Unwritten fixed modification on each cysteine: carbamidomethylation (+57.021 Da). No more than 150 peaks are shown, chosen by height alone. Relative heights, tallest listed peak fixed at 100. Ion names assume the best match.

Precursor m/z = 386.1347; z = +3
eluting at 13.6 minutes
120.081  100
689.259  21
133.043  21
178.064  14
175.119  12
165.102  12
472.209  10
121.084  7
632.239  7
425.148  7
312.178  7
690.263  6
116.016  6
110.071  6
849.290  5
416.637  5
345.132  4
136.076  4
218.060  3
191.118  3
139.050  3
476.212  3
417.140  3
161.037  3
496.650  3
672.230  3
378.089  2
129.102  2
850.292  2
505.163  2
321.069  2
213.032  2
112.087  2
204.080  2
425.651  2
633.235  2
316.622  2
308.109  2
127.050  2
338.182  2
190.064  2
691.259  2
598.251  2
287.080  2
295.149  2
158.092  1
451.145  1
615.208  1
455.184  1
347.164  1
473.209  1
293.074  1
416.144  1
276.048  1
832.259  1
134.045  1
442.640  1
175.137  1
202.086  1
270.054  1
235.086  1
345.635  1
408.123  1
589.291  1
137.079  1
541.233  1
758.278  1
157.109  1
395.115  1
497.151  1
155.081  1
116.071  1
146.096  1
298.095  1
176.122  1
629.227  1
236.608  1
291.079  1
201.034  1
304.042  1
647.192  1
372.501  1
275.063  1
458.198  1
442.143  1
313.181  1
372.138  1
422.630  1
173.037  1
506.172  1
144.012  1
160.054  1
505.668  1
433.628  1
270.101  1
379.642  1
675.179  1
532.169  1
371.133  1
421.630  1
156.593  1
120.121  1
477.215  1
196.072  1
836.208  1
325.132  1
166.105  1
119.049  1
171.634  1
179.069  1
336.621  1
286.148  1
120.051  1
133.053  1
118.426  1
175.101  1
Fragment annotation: 175.12 = y1 | 312.18 = y2 | 156.59 = y2 2+ | 472.21 = y3 | 236.61 = y3 2+ | 632.24 = y4 | 316.62 = y4 2+ | 689.26 = y5 | 345.13 = y5 2+ | 849.29 = y6 | 425.15 = y6 2+ | 505.16 = y7 2+ | 308.11 = b2 | 157.11 = y1-H2O | 158.09 = y1-NH3 | 295.15 = y2-NH3 | 455.18 = y3-NH3 | 615.21 = y4-NH3 | 672.23 = y5-NH3 | 336.62 = y5-NH3 2+ | 832.26 = y6-NH3 | 416.64 = y6-NH3 2+ | 496.65 = y7-NH3 2+ | 190.06 = CG-CO internal | 218.06 = CG internal | 270.10 = CH-CO internal | 293.07 = CC-CO internal | 298.10 = CH internal | 321.07 = CC internal | 378.09 = CCG internal | 110.07 = Imm-H | 112.09 = Imm-R-NH3 | 120.08 = Imm-F | 133.04 = Imm-C(cam) | 121.08 = Imm-F M+1 | 134.05 = Imm-C(cam) M+1 | 176.12 = y1 M+1 | 313.18 = y2 M+1 | 345.64 = y5 2+ M+1 | 417.14 = y6-NH3 2+ M+1 | 425.65 = y6 2+ M+1 | 473.21 = y3 M+1 | 497.15 = y7-NH3 2+ M+1 | 505.67 = y7 2+ M+1 | 506.17 = y7 2+ M+2 | 690.26 = y5 M+1 | 850.29 = y6 M+1
Putative peptide: FCCGCCHR, confident
Mass error: -0.7 ppm | Share of listed intensity explained: 72% | Cleavages seen: 7 of 7 | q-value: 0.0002 | From protein: Hepcidin (HAMP, P81172) | Position in protein: 68-75 | Species: Homo sapiens | Neutral mass: 1155.382 Da

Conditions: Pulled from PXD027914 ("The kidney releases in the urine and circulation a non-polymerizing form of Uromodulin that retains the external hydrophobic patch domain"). The sample was taken from Homo sapiens. The sample: material: urine; method: Orbitrap Exploris 480, FAIMS 3 compensation voltages, 180 min gradient. The peptides result from digestion with trypsin. Tandem mass spectra were obtained by HCD.